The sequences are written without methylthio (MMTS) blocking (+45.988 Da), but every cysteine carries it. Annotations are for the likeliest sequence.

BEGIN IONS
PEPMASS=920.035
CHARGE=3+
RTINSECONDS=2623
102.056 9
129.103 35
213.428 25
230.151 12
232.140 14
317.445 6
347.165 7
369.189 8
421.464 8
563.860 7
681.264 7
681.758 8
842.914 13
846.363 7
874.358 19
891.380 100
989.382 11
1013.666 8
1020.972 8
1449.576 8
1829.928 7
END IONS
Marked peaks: 891.380 y8; 874.358 b8; 232.140 y2; 230.151 int. TK; 989.382 b9; 102.056 imm E; 369.189 b3; 681.264 b12++; 846.363 a8
Candidate peptides:
#1 RPDGEGCIDENECQTKPGICENGR	90%
Modifications: only the fixed ones | Molecular formula: C105H172N34O41S6 | Monoisotopic mass: 2757.0743 Da | Bond coverage: 6 of 23 | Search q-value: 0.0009 | Protein: Fibrillin-1 (Fbn1, Q61554) | Precursor neutral mass: 2757.083 Da | Stretches of unproven order: R1-D3, G4-I8, E10-E12, C13-K16, P17-N22, G23-R24

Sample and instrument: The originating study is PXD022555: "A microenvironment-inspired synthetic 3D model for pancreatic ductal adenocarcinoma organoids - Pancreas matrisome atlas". The origin of the sample is Mus musculus. Conditions of this sample: strain: C57BL/6; material: pancreas; health: normal; extract: extracellular matrix proteins. The digestion used trypsin. Instrument for these spectra: Q Exactive HF-X.